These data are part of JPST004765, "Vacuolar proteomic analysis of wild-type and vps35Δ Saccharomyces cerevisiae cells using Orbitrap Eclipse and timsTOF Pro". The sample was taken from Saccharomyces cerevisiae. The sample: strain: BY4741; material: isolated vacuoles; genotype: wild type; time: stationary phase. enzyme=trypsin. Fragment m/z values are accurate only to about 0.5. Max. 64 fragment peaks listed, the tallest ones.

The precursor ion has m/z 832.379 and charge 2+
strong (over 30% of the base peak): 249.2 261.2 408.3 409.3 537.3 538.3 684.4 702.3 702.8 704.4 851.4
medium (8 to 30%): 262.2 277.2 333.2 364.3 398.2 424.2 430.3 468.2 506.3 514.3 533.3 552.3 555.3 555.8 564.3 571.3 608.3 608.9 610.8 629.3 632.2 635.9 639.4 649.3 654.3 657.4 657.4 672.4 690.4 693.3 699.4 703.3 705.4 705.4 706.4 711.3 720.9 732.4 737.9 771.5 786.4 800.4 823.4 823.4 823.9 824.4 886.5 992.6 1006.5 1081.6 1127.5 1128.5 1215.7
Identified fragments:
506.3 y4
704.4 y6
851.4 y7
1127.5 y9
564.3 y9^2
702.3 y11^2
261.2 b2
408.3 b3
537.3 b4
684.4 b5
823.4 precursor-H2O^2
705.4 y6 13C
Candidates:
#1 FLFEFEM[Oxidation]PTETEK (very high)
Modified residues: oxidation on M7; Theoretical neutral mass: 1662.7487 Da; Matched intensity: 35%; Cleavages seen: 7 of 12; Species: Saccharomyces cerevisiae; Cleavage: one end was not made by the enzyme